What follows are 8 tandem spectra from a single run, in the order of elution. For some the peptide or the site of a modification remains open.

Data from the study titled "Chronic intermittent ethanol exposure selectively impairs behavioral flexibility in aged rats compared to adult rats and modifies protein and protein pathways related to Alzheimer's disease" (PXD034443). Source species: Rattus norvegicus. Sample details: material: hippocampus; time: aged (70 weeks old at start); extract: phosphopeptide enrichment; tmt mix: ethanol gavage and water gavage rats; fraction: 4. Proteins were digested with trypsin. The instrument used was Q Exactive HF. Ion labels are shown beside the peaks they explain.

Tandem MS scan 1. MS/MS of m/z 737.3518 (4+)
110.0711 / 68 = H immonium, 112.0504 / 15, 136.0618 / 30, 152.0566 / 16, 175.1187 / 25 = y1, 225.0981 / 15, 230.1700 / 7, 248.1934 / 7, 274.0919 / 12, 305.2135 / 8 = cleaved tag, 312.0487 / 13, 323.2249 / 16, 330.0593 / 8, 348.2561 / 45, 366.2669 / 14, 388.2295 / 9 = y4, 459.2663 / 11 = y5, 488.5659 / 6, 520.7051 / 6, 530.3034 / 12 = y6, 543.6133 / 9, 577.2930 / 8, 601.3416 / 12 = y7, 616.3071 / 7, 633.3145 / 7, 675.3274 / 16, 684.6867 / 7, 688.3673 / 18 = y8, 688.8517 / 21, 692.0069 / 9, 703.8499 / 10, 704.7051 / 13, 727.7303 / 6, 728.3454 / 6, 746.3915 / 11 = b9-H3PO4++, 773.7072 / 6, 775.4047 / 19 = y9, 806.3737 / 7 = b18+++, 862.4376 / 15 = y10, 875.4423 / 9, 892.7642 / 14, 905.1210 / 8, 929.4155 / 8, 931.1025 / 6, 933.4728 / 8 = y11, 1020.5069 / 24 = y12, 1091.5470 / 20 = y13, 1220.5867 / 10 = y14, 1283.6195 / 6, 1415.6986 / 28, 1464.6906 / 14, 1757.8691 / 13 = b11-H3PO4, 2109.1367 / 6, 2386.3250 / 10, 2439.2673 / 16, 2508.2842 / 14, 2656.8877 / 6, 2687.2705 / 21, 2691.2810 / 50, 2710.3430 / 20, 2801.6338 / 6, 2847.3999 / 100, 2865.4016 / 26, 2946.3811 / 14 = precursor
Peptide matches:
1. [TMTpro]-HS[Phospho]DSGSDSK[TMTpro]HEASASSSAAAAAAR (prob. 45%)
2. [TMTpro]-HSDS[Phospho]GSDSK[TMTpro]HEASASSSAAAAAAR (prob. 20%)
3. [TMTpro]-HSDSGS[Phospho]DSK[TMTpro]HEASASSSAAAAAAR (prob. 15%)
4. [TMTpro]-HSDSGSDS[Phospho]K[TMTpro]HEASASSSAAAAAAR (prob. 15%)
The doubt is over which residue is modified.
Source protein: Protein bassoon (Bsn, O88778)

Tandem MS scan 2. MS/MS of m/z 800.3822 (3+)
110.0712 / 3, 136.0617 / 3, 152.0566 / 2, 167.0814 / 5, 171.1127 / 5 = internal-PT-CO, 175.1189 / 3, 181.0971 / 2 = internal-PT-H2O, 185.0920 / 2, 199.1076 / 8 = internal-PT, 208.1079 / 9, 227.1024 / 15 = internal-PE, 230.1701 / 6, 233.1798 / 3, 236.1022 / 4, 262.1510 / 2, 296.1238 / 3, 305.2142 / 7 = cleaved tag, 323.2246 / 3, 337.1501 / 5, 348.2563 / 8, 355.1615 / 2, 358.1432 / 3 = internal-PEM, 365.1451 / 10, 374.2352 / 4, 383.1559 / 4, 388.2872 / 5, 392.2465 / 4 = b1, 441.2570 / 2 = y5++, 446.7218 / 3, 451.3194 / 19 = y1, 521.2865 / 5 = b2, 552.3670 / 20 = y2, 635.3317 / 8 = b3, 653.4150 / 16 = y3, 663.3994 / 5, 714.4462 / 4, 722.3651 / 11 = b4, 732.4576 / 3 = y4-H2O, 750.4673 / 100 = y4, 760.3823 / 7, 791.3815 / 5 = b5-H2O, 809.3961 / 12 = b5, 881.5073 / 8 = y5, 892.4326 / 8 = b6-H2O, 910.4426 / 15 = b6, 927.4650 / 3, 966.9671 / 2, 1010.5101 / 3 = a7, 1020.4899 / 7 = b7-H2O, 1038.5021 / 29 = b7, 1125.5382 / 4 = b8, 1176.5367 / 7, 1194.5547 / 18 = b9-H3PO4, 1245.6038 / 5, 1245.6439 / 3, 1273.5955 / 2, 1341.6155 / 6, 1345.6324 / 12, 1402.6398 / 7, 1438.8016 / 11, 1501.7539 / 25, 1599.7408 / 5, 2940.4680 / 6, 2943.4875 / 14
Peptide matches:
1. [TMTpro]-SENSSTQSS[Phospho]PEMPTTK[TMTpro] (prob. 98%)
Matched intensity: 62%; Source protein: Rap1 GTPase-activating protein (Rap1gap, A0A8I5ZN32)

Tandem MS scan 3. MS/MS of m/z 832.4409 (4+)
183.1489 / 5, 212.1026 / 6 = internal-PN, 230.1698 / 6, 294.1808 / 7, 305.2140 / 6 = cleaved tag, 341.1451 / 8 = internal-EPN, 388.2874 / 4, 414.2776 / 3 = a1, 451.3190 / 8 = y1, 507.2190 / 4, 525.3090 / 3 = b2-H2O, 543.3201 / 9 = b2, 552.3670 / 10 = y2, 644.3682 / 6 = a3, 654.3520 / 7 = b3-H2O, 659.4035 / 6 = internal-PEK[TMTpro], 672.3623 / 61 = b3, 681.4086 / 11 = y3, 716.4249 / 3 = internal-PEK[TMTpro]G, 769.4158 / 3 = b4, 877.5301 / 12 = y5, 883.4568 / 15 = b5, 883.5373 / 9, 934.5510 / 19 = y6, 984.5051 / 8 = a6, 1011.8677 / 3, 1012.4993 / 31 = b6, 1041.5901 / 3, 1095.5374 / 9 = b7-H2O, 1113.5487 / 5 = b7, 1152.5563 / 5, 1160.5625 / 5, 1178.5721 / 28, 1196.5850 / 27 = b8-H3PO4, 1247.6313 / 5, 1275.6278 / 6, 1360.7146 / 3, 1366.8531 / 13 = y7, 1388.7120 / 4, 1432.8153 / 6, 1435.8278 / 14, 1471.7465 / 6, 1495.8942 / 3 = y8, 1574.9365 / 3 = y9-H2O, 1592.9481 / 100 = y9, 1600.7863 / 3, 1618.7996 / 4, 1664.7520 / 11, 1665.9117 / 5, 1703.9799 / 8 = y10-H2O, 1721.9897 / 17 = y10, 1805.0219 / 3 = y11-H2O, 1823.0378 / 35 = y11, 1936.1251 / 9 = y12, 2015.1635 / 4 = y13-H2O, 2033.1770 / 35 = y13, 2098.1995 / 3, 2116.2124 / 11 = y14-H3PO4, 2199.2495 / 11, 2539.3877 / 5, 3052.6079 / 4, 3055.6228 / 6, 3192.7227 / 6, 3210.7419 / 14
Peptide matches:
1. [TMTpro]-HTEPNETT[Phospho]PLTEPEK[TMTpro]GPVETK[TMTpro] (prob. 95%)
Matched intensity: 73%; Source protein: Neural cell adhesion molecule 1 (Ncam1, P13596)

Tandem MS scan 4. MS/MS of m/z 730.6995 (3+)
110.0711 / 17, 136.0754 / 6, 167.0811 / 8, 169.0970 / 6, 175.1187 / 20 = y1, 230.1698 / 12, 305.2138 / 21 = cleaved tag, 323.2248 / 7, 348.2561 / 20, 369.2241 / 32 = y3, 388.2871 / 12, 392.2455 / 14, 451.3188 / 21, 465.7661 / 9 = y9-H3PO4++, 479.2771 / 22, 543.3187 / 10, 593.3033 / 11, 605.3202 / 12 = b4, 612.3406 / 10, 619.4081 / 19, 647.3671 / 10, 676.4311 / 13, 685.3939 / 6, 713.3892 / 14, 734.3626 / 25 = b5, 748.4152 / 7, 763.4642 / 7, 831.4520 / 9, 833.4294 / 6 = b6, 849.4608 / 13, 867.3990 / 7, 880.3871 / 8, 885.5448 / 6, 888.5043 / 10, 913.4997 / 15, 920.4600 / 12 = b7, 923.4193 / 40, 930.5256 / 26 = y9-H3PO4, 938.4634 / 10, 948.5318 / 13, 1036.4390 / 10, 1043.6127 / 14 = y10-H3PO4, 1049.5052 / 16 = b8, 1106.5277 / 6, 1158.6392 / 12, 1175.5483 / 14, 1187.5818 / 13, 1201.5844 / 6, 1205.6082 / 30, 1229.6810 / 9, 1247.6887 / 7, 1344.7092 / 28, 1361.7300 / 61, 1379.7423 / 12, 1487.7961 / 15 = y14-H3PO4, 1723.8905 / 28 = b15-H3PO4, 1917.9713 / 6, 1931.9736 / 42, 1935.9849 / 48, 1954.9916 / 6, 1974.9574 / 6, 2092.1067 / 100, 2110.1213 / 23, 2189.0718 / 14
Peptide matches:
1. [TMTpro]-GAGDEVSELPAPARS[Phospho]PPR (prob. 90%)
Matched intensity: 22%; Source protein: CACN subunit beta associated regulatory protein (Cbarp, F1MAS1)

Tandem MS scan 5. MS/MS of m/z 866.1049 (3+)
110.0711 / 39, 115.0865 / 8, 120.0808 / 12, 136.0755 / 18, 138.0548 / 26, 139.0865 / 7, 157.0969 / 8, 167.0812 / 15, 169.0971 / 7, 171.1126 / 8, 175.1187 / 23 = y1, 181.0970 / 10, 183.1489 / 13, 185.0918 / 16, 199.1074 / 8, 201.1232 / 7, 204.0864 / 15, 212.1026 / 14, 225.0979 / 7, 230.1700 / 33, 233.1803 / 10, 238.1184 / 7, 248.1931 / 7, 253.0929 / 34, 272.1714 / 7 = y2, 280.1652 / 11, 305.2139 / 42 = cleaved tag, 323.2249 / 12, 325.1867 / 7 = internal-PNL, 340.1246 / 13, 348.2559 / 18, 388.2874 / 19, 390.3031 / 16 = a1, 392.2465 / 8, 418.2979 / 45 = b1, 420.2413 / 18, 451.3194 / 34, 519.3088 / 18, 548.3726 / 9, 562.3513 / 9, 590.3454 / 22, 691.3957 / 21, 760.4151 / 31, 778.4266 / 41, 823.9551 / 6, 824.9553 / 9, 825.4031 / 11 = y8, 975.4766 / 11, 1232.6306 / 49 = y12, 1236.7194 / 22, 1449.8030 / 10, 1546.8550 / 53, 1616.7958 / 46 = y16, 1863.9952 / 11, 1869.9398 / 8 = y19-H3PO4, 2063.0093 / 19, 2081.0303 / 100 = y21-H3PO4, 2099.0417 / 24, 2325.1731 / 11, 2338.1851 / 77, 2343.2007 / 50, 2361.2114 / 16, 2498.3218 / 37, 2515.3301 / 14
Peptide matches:
1. [TMTpro]-LPNLAS[Phospho]PSAEGPPRPC[Carbamidomethyl]PGAAPR (prob. 90%)
Matched intensity: 26%; Source protein: Target of myb1 homolog (Chicken) (Tom1, Q5XI21)

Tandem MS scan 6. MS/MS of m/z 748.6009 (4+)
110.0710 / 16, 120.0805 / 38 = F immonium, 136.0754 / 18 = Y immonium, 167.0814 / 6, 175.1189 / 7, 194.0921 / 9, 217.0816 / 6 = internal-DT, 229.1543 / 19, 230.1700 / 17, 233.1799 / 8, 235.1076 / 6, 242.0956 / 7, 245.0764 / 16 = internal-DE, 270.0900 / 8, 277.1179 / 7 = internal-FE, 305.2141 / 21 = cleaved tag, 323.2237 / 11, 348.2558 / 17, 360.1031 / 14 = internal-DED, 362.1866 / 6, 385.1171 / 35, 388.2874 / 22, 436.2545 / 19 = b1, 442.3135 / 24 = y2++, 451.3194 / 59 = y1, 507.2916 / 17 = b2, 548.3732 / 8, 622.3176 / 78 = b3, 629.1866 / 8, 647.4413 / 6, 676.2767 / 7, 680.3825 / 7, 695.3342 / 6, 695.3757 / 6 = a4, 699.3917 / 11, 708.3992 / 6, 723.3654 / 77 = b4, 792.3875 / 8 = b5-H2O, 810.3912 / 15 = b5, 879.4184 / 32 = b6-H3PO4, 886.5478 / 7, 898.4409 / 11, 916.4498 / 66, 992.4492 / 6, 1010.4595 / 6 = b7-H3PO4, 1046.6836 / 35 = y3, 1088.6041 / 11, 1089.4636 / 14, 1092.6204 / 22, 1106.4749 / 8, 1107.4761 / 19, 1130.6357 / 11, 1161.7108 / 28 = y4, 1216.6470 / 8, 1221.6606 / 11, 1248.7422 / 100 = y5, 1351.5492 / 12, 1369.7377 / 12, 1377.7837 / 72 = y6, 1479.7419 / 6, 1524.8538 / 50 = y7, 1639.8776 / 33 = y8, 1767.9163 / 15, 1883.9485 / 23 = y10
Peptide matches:
1. [TMTpro]-MADTSS[Phospho]MDEDFESDYK[TMTpro]K[TMTpro] (prob. 85%)
2. [TMTpro]-MADTS[Phospho]SMDEDFESDYK[TMTpro]K[TMTpro] (prob. 10%)
The doubt is over which residue is modified.
Matched intensity: 62%

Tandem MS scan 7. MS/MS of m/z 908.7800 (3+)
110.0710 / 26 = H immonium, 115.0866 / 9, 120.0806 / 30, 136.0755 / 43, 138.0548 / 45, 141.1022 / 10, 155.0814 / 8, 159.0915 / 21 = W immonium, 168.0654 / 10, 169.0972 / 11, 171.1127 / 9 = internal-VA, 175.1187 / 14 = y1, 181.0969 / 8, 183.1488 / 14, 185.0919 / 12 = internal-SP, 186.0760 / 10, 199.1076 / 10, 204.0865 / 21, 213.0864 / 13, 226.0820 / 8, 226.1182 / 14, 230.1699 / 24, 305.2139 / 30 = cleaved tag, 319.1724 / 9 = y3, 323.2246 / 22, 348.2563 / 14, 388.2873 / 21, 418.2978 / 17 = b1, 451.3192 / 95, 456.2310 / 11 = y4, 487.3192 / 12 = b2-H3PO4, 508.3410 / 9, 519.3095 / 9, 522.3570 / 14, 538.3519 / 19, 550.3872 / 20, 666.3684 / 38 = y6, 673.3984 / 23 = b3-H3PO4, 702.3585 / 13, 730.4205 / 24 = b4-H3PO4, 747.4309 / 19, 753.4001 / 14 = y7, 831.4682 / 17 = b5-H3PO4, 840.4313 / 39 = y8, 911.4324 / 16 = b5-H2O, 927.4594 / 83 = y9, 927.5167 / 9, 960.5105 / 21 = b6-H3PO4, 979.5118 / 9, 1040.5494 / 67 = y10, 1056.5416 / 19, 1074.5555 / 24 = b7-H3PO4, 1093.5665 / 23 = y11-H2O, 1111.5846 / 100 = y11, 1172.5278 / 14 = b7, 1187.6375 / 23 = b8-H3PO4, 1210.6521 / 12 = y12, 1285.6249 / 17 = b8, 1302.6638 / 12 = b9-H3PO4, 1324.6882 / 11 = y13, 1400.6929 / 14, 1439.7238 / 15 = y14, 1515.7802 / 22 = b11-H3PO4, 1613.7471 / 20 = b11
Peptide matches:
1. [TMTpro]-LS[Phospho]WGTENLDNVALSSSPIHSGR (prob. 99%)
Matched intensity: 57%; Source protein: Ankyrin 2 (Ank2, F1M9N9)

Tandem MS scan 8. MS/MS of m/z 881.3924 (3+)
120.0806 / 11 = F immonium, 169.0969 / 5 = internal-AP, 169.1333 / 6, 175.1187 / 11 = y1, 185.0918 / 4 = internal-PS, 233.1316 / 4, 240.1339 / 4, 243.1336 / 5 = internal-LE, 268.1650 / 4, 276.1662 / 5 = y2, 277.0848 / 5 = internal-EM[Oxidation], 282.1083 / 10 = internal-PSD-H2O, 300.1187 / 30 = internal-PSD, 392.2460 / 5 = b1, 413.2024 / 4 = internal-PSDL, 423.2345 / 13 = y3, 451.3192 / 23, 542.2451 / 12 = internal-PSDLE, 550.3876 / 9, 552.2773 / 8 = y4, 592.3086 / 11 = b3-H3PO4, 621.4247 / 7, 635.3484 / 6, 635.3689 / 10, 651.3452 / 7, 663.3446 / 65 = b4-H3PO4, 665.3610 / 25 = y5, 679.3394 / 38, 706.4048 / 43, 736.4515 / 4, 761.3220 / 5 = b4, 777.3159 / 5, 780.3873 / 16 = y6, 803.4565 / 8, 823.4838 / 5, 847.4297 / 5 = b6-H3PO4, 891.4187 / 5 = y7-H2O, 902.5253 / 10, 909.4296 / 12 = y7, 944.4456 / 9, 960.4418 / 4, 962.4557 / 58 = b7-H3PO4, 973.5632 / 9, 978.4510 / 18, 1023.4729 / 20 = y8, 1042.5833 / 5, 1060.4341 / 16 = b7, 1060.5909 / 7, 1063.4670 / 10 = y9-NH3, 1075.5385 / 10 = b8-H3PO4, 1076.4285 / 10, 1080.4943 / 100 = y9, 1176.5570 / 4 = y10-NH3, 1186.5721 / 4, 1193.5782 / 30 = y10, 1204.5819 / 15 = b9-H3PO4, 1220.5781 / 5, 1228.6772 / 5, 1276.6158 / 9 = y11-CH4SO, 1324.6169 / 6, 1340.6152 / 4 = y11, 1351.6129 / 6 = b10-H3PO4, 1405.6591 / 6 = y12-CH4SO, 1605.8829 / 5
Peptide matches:
1. [TMTpro]-SMS[Phospho]APSDLEM[Oxidation]IGNEDLEFTR (prob. 98%)
Matched intensity: 67%; Source protein: HECT domain E3 ubiquitin protein ligase 4 (Hectd4, A0A8I5ZZM0)